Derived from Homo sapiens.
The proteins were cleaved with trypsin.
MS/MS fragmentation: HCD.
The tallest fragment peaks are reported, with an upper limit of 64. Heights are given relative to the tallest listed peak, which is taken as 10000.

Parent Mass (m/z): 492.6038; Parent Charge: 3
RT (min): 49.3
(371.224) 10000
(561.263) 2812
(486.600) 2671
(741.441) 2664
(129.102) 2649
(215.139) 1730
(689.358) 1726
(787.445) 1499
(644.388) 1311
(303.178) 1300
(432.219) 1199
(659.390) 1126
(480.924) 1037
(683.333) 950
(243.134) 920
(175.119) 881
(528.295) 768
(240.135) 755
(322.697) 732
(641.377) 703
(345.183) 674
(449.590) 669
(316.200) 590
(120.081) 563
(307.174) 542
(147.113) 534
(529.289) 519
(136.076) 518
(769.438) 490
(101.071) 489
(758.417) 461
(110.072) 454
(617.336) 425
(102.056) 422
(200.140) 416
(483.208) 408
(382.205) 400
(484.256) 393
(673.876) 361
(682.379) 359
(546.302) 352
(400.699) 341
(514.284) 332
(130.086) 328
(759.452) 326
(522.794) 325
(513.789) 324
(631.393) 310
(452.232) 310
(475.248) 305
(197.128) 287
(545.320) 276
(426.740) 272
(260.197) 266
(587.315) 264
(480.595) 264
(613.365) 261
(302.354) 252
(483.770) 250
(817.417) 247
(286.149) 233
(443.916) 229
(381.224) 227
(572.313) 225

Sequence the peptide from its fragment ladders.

Precursor m/z 492.6038 at 3+ works out to 1474.790 Da neutral mass.

y ladder, read from the C-terminal end, beginning with water plus a proton (19.018):
y1 175.119: +156.101 = R
y2 303.178: +128.059 = Q
y3 432.219: +129.041 = E
y4 561.263: +129.044 = E
y5 689.358: +128.095 = K
y6 817.417: +128.059 = Q
Delta mass, final y ion to intact peptide (MH+): 658.38 = an open gap

b ladder from the N-terminus, baseline proton = 1.007:
b2 243.134: +242.127 = a gap that could be E + L/I, or K + N
b4 546.302: +303.168 = a gap that could be F + R
b5 659.390: +113.088 = L/I
b6 787.445: +128.055 = Q

Partial sequence: <242.127><303.168>LQKEEQR. I and L are not distinguished.

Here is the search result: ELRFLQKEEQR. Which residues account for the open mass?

242.127 Da is EL, whose residues add up to 242.127.
303.168 Da is RF, whose residues add up to 303.170.
The whole peptide comes to 1474.789 Da, against 1474.790 measured.

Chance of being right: 99%
Fragment ions: 175.119 y1 | 303.178 y2 | 432.219 y3 | 561.263 y4 | 689.358 y5 | 345.183 y5^2+ | 817.417 y6 | 617.336 y9^2+ | 673.876 y10^2+ | 449.590 y10^3+ | 243.134 b2 | 546.302 b4 | 659.390 b5 | 787.445 b6 | 522.794 b8^2+ | 587.315 b9^2+ | 286.149 y2-17 | 400.699 y6-17^2+ | 381.224 b3-18 | 382.205 b3-17 | 528.295 b4-18 | 641.377 b5-18 | 769.438 b6-18 | 513.789 b8-18^2+ | 514.284 b8-17^2+ | 102.056 a1 | 215.139 a2 | 631.393 a5 | 759.452 a6 | 486.600 prec-18^3+ | 545.320 int. RFLQ | 101.071 immonium Q | 120.081 immonium F